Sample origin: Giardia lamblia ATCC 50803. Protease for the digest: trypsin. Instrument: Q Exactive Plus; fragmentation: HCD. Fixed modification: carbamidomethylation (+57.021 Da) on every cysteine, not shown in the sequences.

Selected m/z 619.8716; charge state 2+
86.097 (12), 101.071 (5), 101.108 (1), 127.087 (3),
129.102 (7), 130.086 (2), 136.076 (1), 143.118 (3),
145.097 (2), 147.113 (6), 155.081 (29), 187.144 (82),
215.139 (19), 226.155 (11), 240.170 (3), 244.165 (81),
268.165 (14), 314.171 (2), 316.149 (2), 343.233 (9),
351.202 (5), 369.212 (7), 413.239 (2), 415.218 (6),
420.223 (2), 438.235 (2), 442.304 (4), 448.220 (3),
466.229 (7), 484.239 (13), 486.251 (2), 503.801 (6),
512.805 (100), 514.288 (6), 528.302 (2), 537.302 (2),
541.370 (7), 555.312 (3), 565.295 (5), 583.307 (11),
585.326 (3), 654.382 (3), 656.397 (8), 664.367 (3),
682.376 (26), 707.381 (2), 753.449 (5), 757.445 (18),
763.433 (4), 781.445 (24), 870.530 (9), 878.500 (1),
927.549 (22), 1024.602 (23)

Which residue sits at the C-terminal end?
Lysine (K)

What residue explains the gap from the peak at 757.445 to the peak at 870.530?
The gap amounts to 113.085; the matching residue is leucine or isoleucine (L/I) at residue mass 113.084.

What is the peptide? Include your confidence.
TLPGLTDVVVPK
ID confidence: confident

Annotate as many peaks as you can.
y1 at 147.11, y2 at 244.17, y3 at 343.23, y4 at 442.30, y5 at 541.37, y6 at 656.40, y7 at 757.45, y8 at 870.53, y9 at 927.55, y10 at 1024.60, y10++ at 512.81, b2 at 215.14, b4 at 369.21, y1-H2O at 129.10, y1-NH3 at 130.09, y2-H2O at 226.16, y10-H2O++ at 503.80, b4-H2O at 351.20, b9-H2O at 878.50, a2 at 187.14, PG-CO internal at 127.09, PG internal at 155.08, LPG internal at 268.17, DVV internal at 314.17, TDV internal at 316.15, DVVV internal at 413.24, TDVV internal at 415.22, PGLTD internal at 484.24, PGLTDV internal at 583.31, imm. L/I at 86.10, imm. K at 101.11

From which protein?
40S ribosomal protein S6 (GL50803_0014620, A8B6L8, Giardia intestinalis), residues 126 to 137.